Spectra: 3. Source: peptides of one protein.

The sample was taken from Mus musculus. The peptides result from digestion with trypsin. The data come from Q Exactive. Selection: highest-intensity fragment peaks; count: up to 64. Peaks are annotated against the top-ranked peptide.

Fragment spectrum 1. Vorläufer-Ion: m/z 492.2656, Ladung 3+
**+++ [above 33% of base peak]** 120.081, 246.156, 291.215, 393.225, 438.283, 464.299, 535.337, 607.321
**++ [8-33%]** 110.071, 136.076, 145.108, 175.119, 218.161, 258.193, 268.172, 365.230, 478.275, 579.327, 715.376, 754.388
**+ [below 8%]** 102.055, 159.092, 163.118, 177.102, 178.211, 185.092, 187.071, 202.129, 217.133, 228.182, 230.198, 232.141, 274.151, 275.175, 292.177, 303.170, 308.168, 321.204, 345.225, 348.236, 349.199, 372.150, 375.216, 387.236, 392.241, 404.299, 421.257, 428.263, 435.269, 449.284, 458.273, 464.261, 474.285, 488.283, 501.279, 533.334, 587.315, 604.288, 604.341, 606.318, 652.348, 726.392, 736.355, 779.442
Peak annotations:
ion	m/z
y1	291.22
y2	438.28
y3	535.34
y3^2+	268.17
b1	258.19
b2	421.26
b3	478.28
b4	607.32
b5	754.39
a1	230.20
a4	579.33
a5	726.39
immonium E	102.06
immonium F	120.08
immonium Y	136.08
tag ion	145.11
Match: (+144.10)-LYGEFADPFK(+144.10) (prob. 99%)

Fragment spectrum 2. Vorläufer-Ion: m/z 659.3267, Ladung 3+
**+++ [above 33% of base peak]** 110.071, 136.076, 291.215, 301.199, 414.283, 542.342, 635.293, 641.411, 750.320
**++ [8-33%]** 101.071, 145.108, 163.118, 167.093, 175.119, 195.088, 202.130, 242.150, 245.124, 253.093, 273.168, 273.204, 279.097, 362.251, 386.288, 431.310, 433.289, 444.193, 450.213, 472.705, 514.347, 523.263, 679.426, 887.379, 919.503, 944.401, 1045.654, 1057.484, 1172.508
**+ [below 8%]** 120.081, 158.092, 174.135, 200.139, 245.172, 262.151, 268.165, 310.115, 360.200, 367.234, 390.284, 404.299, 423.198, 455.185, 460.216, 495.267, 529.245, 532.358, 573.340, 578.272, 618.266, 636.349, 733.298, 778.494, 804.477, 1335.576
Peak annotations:
ion	m/z
y1	175.12
y2	262.15
y4	450.21
y5	578.27
y6	635.29
y7	750.32
y8	887.38
y8^2+	444.19
y9	944.40
y9^2+	472.71
y10	1057.48
y10^2+	529.25
y11	1172.51
y12	1335.58
b1	202.13
b2	301.20
b3	414.28
b4	542.34
b5	641.41
b6	804.48
b7	919.50
y1-NH3	158.09
y2-NH3	245.12
y6-NH3	618.27
y7-NH3	733.30
a1	174.14
a2	273.20
a3	386.29
a4	514.35
internal GH-CO	167.09
internal GH	195.09
internal IQ	242.15
internal HD	253.09
internal YD	279.10
internal GHD	310.12
internal DLGH	423.20
immonium Q	101.07
immonium H	110.07
immonium Y	136.08
tag ion	145.11
Match: (+144.10)-GVIQVYDLGHDGQGMSR (prob. 99%)

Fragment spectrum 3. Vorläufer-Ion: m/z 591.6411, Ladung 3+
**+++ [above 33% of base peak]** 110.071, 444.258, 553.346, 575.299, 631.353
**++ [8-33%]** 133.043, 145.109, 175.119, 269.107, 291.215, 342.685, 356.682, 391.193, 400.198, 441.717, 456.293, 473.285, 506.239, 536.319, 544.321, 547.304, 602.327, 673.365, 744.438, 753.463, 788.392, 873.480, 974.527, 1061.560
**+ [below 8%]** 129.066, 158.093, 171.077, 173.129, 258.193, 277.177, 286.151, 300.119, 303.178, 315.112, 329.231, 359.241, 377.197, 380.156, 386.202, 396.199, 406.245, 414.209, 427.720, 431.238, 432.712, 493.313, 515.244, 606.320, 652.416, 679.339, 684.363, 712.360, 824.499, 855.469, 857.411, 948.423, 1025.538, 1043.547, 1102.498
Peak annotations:
ion	m/z
y1	175.12
y2	303.18
y3	431.24
y4	544.32
y5	631.35
y6	744.44
y7	873.48
y8	974.53
y9	1061.56
b1	258.19
b2	329.23
b3	444.26
b4	575.30
b5	712.36
b5^2+	356.68
b6^2+	400.20
b8^2+	515.24
y1-NH3	158.09
y2-NH3	286.15
y3-NH3	414.21
y7-H2O	855.47
y9-H2O	1043.55
b6-H2O^2+	391.19
b7-H2O^2+	441.72
b8-H2O^2+	506.24
a4	547.30
a5	684.36
internal MH	269.11
immonium H	110.07
tag ion	145.11
Match: (+144.10)-LADMHSTEISLQQR (prob. 99%)

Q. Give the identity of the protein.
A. Nuclear pore complex protein Nup155 (Nup155, Q99P88).

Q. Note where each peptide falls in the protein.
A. GVIQVYDLGHDGQGMSR (298-314), LADMHSTEISLQQR (1101-1114), LYGEFADPFK (1188-1197).

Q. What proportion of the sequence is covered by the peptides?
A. 3% (41 of 1391 residues).